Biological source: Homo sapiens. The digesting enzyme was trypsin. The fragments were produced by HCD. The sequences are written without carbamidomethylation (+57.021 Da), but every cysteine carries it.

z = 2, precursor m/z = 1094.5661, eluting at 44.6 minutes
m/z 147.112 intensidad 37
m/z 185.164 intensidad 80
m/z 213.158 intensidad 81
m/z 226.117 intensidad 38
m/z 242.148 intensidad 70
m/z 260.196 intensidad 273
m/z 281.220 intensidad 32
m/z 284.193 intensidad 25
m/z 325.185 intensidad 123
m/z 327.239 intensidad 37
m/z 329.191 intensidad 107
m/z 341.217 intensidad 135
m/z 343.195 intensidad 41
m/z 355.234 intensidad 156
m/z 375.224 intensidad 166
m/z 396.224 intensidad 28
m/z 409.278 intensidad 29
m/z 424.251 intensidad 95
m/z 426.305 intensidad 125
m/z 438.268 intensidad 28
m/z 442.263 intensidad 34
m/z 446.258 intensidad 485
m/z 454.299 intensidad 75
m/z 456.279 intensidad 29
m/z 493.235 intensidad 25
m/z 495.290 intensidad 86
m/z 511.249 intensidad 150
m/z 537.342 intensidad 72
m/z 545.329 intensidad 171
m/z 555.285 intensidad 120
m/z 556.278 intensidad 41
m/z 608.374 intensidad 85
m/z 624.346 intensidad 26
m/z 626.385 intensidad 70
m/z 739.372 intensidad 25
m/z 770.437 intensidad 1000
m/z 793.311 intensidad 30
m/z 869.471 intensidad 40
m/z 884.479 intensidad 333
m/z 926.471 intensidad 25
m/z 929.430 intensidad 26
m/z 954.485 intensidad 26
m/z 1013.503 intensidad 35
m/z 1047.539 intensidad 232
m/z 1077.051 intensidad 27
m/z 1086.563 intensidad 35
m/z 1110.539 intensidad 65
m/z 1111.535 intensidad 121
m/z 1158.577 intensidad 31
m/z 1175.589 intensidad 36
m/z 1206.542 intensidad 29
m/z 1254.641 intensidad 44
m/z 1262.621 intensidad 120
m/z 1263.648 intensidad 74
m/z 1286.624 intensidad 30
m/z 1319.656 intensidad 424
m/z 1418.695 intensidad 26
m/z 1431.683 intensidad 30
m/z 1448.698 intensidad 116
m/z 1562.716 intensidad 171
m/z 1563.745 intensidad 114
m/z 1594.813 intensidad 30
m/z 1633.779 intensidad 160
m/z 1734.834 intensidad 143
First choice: LVAGLTANEGSQYNPQVADLK
ID confidence: 99%
Modifications: none; Formula: C95H154N26O33; Precursor error: +0.2 ppm; Explained intensity: 77%; Species: Homo sapiens; Order not fixed by the main ion series: L1-V2, P15-Q16
Interpreted peaks:
- 147.112: y1+
- 185.164: a2+
- 213.158: b2+
- 226.117: internal PQ
- 242.148: internal AGL
- 260.196: y2+
- 284.193: b3+
- 325.185: internal PQV
- 341.217: b4+
- 343.195: internal AGLT
- 375.224: y3+
- 396.224: internal PQVA
- 426.305: a5+
- 446.258: y4+
- 454.299: b5+
- 511.249: internal PQVAD
- 537.342: b6-H2O+
- 545.329: y5+
- 608.374: b7-H2O+
- 626.385: b7+
- 770.437: y7+
- 869.471: b9+
- 884.479: y8+
- 1047.539: y9+
- 1158.577: y10-NH3+
- 1175.589: y10+
- 1262.621: y11+
- 1286.624: b13-H2O+
- 1319.656: y12+
- 1418.695: b14+
- 1431.683: y13-NH3+
- 1448.698: y13+
- 1562.716: y14+
- 1633.779: y15+
- 1734.834: y16+